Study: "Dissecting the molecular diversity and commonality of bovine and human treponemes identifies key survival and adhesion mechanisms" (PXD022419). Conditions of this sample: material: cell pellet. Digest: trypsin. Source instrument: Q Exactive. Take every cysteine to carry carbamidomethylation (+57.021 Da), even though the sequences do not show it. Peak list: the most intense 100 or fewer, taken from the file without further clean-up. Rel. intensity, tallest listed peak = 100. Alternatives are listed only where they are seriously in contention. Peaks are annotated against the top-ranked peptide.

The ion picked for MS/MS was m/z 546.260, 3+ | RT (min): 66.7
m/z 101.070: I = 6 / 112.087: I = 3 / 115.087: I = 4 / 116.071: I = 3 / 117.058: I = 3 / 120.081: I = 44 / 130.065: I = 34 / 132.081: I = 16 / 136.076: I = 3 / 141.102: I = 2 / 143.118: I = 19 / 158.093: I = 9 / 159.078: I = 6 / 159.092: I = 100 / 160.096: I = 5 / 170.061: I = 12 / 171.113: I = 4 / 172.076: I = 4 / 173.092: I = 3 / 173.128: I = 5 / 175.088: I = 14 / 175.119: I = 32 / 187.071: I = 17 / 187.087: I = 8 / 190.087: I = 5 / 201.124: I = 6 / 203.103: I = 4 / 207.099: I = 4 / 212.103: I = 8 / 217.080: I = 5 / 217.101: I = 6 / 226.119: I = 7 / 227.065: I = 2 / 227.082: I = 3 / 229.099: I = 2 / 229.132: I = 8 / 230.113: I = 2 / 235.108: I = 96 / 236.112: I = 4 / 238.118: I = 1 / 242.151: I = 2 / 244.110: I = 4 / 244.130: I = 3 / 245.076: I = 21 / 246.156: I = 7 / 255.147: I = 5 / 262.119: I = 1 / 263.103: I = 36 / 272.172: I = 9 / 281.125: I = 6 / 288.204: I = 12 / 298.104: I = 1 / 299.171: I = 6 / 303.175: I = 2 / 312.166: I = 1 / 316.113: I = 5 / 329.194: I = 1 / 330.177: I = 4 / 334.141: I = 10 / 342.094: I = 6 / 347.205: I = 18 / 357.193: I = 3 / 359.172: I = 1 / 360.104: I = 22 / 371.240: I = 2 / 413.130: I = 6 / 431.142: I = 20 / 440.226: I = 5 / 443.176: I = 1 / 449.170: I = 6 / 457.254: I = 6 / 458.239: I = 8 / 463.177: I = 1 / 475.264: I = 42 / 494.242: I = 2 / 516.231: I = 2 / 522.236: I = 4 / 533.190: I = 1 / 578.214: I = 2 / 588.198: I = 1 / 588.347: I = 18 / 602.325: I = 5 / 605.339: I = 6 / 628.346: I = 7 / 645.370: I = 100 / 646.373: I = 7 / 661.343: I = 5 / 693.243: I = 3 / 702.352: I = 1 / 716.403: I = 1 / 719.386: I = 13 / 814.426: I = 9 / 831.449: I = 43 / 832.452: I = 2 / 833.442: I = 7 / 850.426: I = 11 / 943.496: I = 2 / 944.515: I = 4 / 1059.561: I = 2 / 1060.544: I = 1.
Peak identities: 175.119 is y(1); 246.156 is y(2); 347.205 is y(3); 475.264 is y(4); 588.347 is y(5); 645.370 is y(6); 831.449 is y(7); 1059.561 is y(9); 263.103 is b(2); 334.141 is b(3); 449.170 is b(4); 578.214 is b(5); 693.243 is b(6); 158.093 is y(1)-17; 229.132 is y(2)-17; 329.194 is y(3)-18; 330.177 is y(3)-17; 457.254 is y(4)-18; 458.239 is y(4)-17; 628.346 is y(6)-17; 814.426 is y(7)-17; 235.108 is a(2); 143.118 is GI-28 internal; 159.078 is AD-28 internal; 171.113 is GI internal; 173.092 is TA internal; 187.071 is AD internal; 212.103 is QT-18 internal; 227.065 is DE-18 internal; 230.113 is QT internal; 242.151 is IQ internal; 244.110 is WG internal; 245.076 is DE internal; 298.104 is ADE-18 internal; 299.171 is GIQ internal; 316.113 is ADE internal; 342.094 is DED-18 internal; 357.193 is IWG internal; 360.104 is DED internal; 431.142 is ADED internal; 101.070 is immonium Q; 112.087 is immonium R-17; 120.081 is immonium F; 159.092 is immonium W; 160.096 is immonium W isotope; 236.112 is a(2) isotope; 646.373 is y(6) isotope; 832.452 is y(7) isotope
Rank 1: DFADEDIWGIQTAR
How sure: high
Modified residues: none
Elemental formula: C72H105N19O25
Monoisotopic mass: 1635.7529 Da
Matched intensity: 74%
Cleavages seen: 12 of 13